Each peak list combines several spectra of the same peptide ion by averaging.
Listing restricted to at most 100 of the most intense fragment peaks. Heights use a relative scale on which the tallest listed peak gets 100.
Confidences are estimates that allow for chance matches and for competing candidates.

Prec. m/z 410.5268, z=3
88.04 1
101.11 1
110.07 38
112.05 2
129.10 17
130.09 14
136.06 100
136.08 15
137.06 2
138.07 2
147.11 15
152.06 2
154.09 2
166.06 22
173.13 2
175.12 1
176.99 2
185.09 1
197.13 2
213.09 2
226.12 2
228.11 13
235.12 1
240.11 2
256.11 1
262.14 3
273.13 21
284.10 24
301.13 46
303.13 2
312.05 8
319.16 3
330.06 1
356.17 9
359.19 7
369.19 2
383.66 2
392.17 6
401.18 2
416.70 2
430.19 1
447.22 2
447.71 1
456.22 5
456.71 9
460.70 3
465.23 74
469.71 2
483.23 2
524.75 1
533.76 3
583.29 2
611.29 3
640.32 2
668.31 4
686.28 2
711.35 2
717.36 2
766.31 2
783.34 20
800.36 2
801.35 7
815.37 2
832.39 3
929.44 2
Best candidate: YHPDRNQGDK (prob. 0.99)
Chemical formula: C51H76N18O18
Theoretical neutral mass: 1228.5585 Da
Source protein: Chaperone protein DnaJ (dnaJ, P08622)
Species: Escherichia coli
Annotation: imm(D) = 88.04, imm(K) = 101.11, imm(H) = 110.07, y(1)-H2O = 129.10, y(1)-NH3 = 130.09, imm(Y) = 136.08, y(1) = 147.11, internal PD-CO = 185.09, internal PD = 213.09, internal HP = 235.12, y(2) = 262.14, a(2) = 273.13, b(2) = 301.13, y(3) = 319.16, y(9) 3+ = 356.17, y(6) 2+ = 359.19, internal PDR = 369.19, y(7) 2+ = 416.70, y(4)-NH3 = 430.19, y(4) = 447.22, y(8)-NH3 2+ = 456.71, y(8) 2+ = 465.23, internal PDRN = 483.23, y(9)-H2O 2+ = 524.75, y(9) 2+ = 533.76, internal PDRNQ = 611.29, internal PDRNQG = 668.31, y(6) = 717.36, y(7)-NH3 = 815.37, y(7) = 832.39, y(8) = 929.44

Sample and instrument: The sample derives from Escherichia coli. The method of fragmentation was HCD.